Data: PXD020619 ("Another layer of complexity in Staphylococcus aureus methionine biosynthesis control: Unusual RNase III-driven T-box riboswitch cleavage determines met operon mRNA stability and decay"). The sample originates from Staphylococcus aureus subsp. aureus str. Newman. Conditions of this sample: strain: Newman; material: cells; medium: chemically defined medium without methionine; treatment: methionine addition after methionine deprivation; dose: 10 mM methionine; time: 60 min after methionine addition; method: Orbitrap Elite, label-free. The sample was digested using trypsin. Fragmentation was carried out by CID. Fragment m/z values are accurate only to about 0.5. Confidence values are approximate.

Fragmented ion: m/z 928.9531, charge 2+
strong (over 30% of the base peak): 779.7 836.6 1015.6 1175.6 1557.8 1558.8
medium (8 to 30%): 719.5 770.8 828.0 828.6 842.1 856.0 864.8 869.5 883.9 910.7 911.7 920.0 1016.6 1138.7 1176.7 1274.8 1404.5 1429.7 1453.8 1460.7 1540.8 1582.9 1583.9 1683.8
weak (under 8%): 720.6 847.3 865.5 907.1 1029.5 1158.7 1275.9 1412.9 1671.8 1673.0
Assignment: [Carbamidomethyl]-KNPGEVC[Carbamidomethyl]PAKWEEGAK
Assignment confidence: 0.70
Other contenders: K[Carbamidomethyl]NPGEVC[Carbamidomethyl]PAKWEEGAK 0.20
Too few site-determining ions to place the modification firmly.
Protein match: Alkyl hydroperoxide reductase C (ahpC, P0A0B5); Observed mass: 1855.892 Da
Peak labels for the leading candidate:
ion	m/z
y14	1557.8
y14++	779.7
y14 13C	1558.8
y15++	836.6
y9	1015.6
y10	1175.6
precursor-H2O++	920.0
y11	1274.8
y6	719.5
y10 13C	1176.7
y9 13C	1016.6
b13	1582.9
b15++	856.0
b12	1453.8
b10	1138.7
y13	1460.7
b13 13C	1583.9
y14-NH3	1540.8
y15	1671.8
y10-NH3	1158.7
y11 13C	1275.9
y6 13C	720.6